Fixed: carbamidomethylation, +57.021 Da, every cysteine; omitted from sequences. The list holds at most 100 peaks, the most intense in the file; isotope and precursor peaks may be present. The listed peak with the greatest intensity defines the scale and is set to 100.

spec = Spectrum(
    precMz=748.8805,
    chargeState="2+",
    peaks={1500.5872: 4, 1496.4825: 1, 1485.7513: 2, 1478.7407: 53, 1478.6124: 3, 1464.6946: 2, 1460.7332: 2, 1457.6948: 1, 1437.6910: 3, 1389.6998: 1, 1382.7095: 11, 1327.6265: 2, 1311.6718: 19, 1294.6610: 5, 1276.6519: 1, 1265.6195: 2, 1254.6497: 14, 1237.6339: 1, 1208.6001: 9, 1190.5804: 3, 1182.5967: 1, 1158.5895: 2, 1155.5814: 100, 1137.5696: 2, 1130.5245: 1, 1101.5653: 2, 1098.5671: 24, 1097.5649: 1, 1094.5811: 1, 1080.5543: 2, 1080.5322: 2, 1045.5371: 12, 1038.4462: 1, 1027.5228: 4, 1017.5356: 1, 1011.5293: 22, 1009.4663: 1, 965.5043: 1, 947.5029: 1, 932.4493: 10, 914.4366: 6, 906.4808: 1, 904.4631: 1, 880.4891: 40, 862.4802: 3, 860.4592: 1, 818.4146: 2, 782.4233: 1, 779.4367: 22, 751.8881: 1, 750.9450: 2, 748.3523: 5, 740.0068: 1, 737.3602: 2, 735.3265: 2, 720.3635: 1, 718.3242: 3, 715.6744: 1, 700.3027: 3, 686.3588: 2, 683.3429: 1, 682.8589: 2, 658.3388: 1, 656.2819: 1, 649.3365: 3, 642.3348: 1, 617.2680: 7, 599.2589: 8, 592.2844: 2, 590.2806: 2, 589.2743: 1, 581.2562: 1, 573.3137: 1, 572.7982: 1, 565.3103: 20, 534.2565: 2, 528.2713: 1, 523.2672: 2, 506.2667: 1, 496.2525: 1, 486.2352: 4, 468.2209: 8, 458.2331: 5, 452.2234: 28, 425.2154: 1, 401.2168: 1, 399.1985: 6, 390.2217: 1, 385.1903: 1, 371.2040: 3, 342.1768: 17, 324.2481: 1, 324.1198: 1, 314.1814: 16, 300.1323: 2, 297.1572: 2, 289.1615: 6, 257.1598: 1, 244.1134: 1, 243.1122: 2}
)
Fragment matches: {"1155.5814": "y10", "880.4891": "y7", "452.2234": "y4", "1098.5671": "y9", "1011.5293": "y8", "779.4367": "y6", "565.3103": "y5", "1311.6718": "y12", "342.1768": "b5", "314.1814": "a5", "1254.6497": "y11", "1045.5371": "b11", "1382.7095": "y13", "932.4493": "b10", "1208.6001": "b12", "599.2589": "b8-H2O", "468.2209": "b7-H2O", "617.2680": "b8", "289.1615": "y3", "399.1985": "b6", "914.4366": "b10-H2O", "1294.6610": "y12-NH3", "458.2331": "a7", "1027.5228": "b11-H2O", "486.2352": "b7", "371.2040": "a6", "700.3027": "b9-H2O", "862.4802": "y7-H2O", "718.3242": "b9", "1190.5804": "b12-H2O", "243.1122": "b4", "523.2672": "b11++", "1080.5543": "y9-H2O", "682.8589": "y13-H2O++", "1265.6195": "b13", "534.2565": "int SMTK[hydroxyisobutyryl]", "1137.5696": "y10-H2O", "720.3635": "y14++", "683.3429": "y13-NH3++", "506.2667": "y8++", "1237.6339": "y11-NH3", "1017.5356": "a11", "589.2743": "a8"}
Best candidate: GGAGVGSMTK[hydroxyisobutyryl]IYGGR
Chance of being right: 0.90
Mods: hydroxyisobutyrylation on K10
Theoretical neutral mass: 1495.7453 Da
Error: +0.8 ppm
Intensity explained: 77%
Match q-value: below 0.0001
Order not shown by the fragments: G14-R15

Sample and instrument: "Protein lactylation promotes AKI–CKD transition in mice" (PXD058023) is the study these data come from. Species of origin: Mus musculus. The digesting enzyme was trypsin. MS/MS acquired on timsTOF Pro. The software merged each recognised isotope cluster into one peak at charge 1.